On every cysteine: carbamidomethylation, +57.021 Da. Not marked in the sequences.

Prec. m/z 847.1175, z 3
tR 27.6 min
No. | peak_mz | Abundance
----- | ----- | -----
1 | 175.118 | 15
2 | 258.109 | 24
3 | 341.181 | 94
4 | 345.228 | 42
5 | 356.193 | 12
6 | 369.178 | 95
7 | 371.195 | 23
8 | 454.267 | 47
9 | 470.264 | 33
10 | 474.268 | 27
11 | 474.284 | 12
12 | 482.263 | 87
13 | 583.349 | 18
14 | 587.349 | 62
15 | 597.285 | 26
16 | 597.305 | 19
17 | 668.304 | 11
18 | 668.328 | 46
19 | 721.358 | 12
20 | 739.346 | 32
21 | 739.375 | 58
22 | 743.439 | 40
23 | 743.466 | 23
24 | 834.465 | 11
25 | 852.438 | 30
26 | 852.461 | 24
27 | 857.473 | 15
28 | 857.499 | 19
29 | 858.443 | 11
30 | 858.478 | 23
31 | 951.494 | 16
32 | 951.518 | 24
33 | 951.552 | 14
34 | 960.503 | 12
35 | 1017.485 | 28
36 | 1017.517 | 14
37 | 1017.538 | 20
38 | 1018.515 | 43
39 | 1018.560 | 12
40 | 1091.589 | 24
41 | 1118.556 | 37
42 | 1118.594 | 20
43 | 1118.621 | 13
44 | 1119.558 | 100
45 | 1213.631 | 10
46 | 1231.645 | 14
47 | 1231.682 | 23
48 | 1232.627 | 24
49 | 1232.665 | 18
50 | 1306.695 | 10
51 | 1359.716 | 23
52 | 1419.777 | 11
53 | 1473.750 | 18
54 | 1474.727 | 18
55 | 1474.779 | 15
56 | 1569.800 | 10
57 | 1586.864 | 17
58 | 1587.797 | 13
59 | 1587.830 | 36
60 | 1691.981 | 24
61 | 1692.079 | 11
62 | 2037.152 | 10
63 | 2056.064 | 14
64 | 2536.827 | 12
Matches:
- (-17.03)-QSGVIDSALVLNQLTCNGVLEGIR: 90%
Elemental formula: C108H183N31O37S | Calculated mass: 2538.3112 Da | Error: +7.7 ppm | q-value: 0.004 | Protein: Myosin head (A0A0K0E2W2) | Location: 689-712 | Protein's organism: Strongyloides stercoralis
Annotation: y5 587.349, y3 345.228, y7 743.439, y10 1118.556, y4 474.268, y12 1359.716, y13 1473.750, y1 175.118, y8 857.473, y9 1017.517, y11 1231.645, y15-18(2+) 834.465, y14-17 1569.800, y11-18 1213.631

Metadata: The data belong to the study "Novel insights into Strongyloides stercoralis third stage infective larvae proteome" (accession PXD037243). The sample is from Strongyloides stercoralis. Recorded for this sample: material: infective third-stage larvae (iL3); time: 3 days agar plate culture; extract: RapiGest SF in TEAB lysate, tryptic digest. Proteolysis: trypsin. MS/MS acquired on TripleTOF 5600.